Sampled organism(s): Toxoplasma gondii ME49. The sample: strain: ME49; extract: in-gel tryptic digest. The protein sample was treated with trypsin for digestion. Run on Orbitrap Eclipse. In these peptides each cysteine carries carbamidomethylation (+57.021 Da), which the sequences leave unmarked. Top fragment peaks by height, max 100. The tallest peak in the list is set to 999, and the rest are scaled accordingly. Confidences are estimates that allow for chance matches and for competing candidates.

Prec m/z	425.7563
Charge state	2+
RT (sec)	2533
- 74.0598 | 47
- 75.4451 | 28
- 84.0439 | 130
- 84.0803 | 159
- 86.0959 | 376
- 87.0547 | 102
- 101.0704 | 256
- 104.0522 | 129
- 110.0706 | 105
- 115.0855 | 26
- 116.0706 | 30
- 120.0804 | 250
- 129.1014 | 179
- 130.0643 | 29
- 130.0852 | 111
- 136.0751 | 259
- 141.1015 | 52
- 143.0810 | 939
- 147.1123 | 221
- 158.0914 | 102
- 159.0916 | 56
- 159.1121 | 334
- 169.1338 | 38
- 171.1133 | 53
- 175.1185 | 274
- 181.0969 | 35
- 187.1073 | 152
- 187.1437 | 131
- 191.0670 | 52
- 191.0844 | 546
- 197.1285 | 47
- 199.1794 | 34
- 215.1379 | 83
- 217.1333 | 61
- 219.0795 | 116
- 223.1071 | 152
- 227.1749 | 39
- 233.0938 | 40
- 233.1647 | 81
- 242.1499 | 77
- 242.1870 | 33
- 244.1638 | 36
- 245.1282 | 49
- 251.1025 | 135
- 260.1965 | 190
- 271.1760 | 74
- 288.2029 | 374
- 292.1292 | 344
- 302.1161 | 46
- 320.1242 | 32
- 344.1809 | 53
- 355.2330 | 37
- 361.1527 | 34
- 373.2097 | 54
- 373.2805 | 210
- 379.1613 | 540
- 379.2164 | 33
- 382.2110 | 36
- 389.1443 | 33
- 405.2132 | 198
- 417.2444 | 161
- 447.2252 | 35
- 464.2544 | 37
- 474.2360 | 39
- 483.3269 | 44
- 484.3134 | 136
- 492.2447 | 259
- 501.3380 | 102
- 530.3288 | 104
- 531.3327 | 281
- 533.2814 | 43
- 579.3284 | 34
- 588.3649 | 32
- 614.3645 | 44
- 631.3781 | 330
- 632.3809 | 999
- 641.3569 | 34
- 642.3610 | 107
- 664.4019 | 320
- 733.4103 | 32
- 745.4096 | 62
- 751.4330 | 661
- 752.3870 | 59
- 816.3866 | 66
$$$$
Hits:
- VSYQLLK [0.99]
PTMs: none | Chemical formula: C40H67N9O11 | Precursor error: +2.4 ppm | Share of listed intensity explained: 41% | From protein: LETM1 family protein (TGME49_288400, S8EWP8) | Position in protein: 336-342 | Precursor neutral mass: 849.498 Da
What each peak is: 84.04 Q-NH3 immonium, 84.08 K-NH3 immonium, 86.10 L/I immonium, 101.07 Q immonium, 129.10 y1-H2O, 130.09 y1-NH3, 136.08 Y immonium, 147.11 y1, 159.11 a2, 187.11 b2, 242.19 y2-H2O, 260.20 y2, 355.23 internal QLL, 361.15 internal SYQ-H2O, 373.28 y3, 379.16 internal SYQ, 405.21 internal YQL, 417.24 parent-NH3 2+, 483.33 y4-H2O, 484.31 y4-NH3, 492.24 internal SYQL, 501.34 y4, 664.40 y5, 751.43 y6